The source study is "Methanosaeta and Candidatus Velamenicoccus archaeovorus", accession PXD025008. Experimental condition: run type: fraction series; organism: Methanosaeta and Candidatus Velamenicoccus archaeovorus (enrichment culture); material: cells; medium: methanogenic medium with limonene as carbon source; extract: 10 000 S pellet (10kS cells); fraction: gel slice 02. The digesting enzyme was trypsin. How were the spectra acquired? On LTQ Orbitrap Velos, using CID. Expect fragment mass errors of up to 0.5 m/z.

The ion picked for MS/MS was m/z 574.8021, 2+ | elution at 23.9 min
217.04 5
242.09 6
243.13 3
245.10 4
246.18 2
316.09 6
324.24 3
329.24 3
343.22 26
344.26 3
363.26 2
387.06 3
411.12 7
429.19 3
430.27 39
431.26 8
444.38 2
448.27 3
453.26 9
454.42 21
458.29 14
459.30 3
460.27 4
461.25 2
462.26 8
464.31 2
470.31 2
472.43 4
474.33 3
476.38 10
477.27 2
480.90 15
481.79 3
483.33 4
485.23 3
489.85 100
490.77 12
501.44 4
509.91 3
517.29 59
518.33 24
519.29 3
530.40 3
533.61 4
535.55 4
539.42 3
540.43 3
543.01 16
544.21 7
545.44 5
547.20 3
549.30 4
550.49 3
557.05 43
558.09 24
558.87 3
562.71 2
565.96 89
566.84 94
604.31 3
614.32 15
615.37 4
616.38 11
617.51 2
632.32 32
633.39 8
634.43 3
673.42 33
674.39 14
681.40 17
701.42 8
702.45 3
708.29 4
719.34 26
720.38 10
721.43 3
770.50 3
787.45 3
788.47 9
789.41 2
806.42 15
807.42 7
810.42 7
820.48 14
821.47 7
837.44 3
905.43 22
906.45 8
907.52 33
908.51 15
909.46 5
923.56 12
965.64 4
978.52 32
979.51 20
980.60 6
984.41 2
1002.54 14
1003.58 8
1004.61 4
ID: GIASM[+15.9949]GVSSPVK
Conf.: 0.99
PTMs: oxidation on M5; Molecular formula: C48H85N13O17S; Theoretical neutral mass: 1147.5907 Da; Precursor mass error: -0.9 ppm; Share of listed intensity explained: 64%
Labelled peaks: 246.18 y2, 343.22 y3, 430.27 y4, 517.29 y5, 616.38 y6, 673.42 y7, 820.48 y8, 907.52 y9, 454.42 y9++, 978.52 y10, 489.85 y10++, 242.09 b3, 329.24 b4, 476.38 b5, 632.32 b7, 719.34 b8, 806.42 b9, 1002.54 b11, 480.90 y10-H2O++, 458.29 b5-H2O, 614.32 b7-H2O, 701.42 b8-H2O, 788.47 b9-H2O, 984.41 b11-H2O, 448.27 a5, 565.96 precursor-H2O++, 431.26 y4 iso1, 459.30 b5-H2O iso1, 477.27 b5 iso1, 518.33 y5 iso1, 615.37 b7-H2O iso1, 617.51 y6 iso1, 633.39 b7 iso1, 674.39 y7 iso1, 702.45 b8-H2O iso1, 720.38 b8 iso1, 789.41 b9-H2O iso1, 807.42 b9 iso1, 821.47 y8 iso1, 908.51 y9 iso1, 979.51 y10 iso1, 1003.58 b11 iso1